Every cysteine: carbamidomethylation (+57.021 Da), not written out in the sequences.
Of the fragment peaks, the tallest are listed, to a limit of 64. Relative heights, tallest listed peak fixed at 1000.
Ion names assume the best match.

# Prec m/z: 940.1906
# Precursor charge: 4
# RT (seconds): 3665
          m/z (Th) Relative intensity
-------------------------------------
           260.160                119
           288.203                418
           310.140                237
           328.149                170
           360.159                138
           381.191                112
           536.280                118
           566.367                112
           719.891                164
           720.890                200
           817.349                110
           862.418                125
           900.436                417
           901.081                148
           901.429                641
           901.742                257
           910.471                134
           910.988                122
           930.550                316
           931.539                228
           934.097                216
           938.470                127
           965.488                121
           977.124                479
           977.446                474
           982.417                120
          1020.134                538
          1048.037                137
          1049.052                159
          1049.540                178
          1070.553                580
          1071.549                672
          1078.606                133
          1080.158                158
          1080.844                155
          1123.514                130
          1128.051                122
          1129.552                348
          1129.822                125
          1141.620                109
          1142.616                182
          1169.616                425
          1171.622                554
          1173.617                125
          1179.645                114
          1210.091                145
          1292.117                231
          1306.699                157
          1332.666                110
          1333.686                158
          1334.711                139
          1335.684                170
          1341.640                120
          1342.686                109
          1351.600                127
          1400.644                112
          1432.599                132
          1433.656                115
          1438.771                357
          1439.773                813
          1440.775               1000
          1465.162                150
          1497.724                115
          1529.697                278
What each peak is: 260.16: y3 +IGA; 360.16: b3 +LMD; 1432.60: b13; 1128.05: b21 2+; 901.08: b25 3+; 1400.64: b26 2+ +V; 934.10: b26 3+; 1465.16: b27 2+ +E; 977.12: b27 3+; 1529.70: b28 2+ +E; 1020.13: b28 3+
Candidate: LMDVHGDYSAEDVGVKVDRPADEMAVEEPTEIIGA [0.60]

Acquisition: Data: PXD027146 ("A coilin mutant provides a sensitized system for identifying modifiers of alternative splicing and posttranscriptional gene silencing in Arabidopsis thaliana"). This one is from Arabidopsis thaliana. Digestion: trypsin. These are HCD spectra acquired on Q Exactive.